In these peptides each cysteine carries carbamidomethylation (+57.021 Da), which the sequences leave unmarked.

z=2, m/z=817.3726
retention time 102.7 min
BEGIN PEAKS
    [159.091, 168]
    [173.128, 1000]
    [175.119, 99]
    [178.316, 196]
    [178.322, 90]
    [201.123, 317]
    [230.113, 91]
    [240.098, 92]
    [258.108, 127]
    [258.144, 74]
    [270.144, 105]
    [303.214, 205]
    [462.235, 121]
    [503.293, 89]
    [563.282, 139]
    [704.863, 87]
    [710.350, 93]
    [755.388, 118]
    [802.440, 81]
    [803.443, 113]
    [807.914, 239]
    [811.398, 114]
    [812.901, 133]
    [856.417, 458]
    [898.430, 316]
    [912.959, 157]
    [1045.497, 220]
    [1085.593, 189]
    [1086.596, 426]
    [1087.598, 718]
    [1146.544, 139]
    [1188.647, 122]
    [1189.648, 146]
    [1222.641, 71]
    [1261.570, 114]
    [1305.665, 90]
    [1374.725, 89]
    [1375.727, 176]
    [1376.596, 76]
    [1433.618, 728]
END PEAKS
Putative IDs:
1) TVGDDTFSTFTWEK [very high]
PTMs: none
Calculated monoisotopic mass: 1632.7308 Da
Explained intensity: 45%
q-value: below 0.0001
Measured neutral mass: 1632.731 Da
Residues whose order the peaks leave open: T1-V2, W12-K14
Fragment assignments: 462.235: y3 +WEK, 563.282: y4 +T, 710.350: y5 +F, 811.398: y6 +T, 898.430: y7 +S, 1045.497: y8 +F, 1146.544: y9 +T, 1261.570: y10 +D, 1376.596: y11 +D, 1433.618: y12 +G, 201.123: b2 +TV, 258.144: b3 +G, 173.128: a2, 159.091: imm(W)

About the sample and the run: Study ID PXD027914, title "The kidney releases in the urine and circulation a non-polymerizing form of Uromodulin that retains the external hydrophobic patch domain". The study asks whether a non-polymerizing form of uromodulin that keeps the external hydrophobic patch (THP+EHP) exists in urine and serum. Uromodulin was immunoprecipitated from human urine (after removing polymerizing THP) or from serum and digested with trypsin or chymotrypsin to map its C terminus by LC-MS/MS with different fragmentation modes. Recorded for this sample: organism: Homo sapiens; method: Orbitrap Fusion Lumos, trypsin digest, EThcD. Digestion protease: trypsin. The method of fragmentation was HCD.